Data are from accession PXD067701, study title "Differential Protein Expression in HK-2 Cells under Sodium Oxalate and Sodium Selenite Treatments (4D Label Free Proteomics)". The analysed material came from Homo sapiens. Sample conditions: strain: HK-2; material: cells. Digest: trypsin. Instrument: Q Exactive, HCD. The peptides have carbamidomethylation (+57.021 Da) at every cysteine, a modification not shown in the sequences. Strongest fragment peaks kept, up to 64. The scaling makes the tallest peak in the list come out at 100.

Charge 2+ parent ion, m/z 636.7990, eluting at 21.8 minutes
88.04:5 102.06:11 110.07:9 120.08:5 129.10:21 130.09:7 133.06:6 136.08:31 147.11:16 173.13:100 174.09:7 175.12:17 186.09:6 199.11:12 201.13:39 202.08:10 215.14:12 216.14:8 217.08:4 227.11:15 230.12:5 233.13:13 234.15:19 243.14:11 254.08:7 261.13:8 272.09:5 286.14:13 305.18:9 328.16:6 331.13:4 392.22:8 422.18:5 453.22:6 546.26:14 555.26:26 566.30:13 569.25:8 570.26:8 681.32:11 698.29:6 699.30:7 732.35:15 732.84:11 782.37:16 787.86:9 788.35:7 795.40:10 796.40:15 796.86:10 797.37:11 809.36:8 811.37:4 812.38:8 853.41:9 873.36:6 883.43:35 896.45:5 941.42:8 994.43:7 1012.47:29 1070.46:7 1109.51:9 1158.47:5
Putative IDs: {"YPETTDIYDR": "99%"}
Calculated monoisotopic mass: 1271.5670 Da
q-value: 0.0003
Source protein: Ras GTPase-activating-like protein IQGAP1 (IQGAP1, P46940)
Species: Homo sapiens
Precursor neutral mass: 1271.583 Da
Termini: one end was not made by the enzyme
Order taken from the database: Y8-D9
Assignments:
175.12: y1 +R
453.22: y3 +YD
566.30: y4 +I
681.32: y5 +D
782.37: y6 +T
883.43: y7 +T
1012.47: y8 +E
1109.51: y9 +P
555.26: y9++
261.13: b2 +YP
994.43: y8-H2O
546.26: y9-H2O++
233.13: a2
328.16: PET internal
88.04: imm. D
102.06: imm. E
136.08: imm. Y